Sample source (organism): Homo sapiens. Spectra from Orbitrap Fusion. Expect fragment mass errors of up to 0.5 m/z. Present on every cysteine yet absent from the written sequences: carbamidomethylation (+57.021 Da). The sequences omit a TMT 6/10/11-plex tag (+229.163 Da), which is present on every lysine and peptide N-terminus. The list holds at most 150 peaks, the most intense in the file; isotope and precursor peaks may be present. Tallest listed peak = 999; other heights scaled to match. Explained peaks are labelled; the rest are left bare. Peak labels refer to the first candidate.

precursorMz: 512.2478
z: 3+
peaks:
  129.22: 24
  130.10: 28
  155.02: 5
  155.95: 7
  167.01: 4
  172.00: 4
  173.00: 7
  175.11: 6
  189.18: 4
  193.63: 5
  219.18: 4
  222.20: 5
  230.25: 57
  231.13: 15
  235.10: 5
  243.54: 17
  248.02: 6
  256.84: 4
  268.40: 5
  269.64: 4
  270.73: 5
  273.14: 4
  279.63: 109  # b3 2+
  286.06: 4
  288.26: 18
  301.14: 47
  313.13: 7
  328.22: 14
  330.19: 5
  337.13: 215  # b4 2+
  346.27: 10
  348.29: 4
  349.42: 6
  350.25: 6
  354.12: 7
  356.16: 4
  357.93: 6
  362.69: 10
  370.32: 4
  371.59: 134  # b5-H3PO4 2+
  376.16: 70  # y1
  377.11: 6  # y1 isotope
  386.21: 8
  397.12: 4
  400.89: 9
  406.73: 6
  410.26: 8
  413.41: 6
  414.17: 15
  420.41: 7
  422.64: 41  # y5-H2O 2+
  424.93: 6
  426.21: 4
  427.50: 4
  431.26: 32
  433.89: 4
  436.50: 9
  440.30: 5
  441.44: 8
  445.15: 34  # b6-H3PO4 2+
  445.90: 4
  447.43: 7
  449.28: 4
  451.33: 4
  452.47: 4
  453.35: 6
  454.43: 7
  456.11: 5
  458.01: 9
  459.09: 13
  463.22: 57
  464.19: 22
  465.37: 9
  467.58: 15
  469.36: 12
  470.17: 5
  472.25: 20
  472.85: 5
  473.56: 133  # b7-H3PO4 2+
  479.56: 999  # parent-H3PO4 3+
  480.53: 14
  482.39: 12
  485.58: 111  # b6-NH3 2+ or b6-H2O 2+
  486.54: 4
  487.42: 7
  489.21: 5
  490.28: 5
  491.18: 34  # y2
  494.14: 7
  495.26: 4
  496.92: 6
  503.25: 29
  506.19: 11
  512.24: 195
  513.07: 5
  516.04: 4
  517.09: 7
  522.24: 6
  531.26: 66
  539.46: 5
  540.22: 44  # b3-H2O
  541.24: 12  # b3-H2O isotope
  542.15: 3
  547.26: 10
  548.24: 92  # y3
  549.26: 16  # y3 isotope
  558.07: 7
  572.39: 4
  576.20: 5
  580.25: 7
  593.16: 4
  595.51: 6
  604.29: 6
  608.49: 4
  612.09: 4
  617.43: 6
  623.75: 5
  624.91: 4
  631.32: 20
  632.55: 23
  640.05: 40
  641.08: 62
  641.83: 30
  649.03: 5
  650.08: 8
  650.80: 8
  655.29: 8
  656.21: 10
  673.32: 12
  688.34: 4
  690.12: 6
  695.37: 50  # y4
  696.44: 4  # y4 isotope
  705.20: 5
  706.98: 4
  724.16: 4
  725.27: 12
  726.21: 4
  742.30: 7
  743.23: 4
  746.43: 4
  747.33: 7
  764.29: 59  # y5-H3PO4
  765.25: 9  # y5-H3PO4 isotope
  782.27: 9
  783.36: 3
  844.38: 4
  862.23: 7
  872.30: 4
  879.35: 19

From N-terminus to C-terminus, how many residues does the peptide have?
9 residues.

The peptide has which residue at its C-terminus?
It is lysine (K).

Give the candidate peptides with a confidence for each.
RGDDS[+79.9663]FGDK [very high]

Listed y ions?
y1, y2, y3 and y4.

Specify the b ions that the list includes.
b3 and b4.

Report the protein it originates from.
Eukaryotic translation initiation factor 4B (EIF4B, P23588), residues 215 to 223.